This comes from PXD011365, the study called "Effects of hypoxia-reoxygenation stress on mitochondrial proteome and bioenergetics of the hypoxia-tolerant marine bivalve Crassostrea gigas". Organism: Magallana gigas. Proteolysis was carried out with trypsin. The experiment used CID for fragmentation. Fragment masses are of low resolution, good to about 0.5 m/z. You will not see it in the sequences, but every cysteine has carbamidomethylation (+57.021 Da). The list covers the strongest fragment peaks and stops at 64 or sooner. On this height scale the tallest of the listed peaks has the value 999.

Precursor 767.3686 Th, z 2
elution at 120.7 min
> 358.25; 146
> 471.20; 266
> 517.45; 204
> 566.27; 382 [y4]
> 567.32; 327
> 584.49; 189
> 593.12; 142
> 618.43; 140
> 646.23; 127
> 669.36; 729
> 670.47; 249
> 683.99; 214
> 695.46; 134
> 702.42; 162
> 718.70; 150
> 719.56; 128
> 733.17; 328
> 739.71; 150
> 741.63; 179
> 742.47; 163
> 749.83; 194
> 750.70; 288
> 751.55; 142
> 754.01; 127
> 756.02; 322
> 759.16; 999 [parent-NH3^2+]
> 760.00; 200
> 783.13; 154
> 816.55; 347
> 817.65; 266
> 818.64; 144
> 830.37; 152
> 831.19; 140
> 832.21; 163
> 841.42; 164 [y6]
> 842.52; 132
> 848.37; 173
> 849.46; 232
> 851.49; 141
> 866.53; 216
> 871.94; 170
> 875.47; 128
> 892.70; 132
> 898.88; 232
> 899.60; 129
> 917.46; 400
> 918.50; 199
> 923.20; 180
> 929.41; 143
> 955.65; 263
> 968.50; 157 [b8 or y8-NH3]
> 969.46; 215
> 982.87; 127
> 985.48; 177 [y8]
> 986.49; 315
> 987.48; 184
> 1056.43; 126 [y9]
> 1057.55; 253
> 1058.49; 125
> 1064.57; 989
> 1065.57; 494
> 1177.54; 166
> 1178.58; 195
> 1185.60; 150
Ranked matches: {"WYQAGSFQPFFR": "fairly high"}
Calculated mass: 1532.7201 Da
Precursor mass error: +1.7 ppm
Intensity explained: 13%
Bond coverage: 4 of 11
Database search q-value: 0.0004
Precursor neutral mass: 1532.723 Da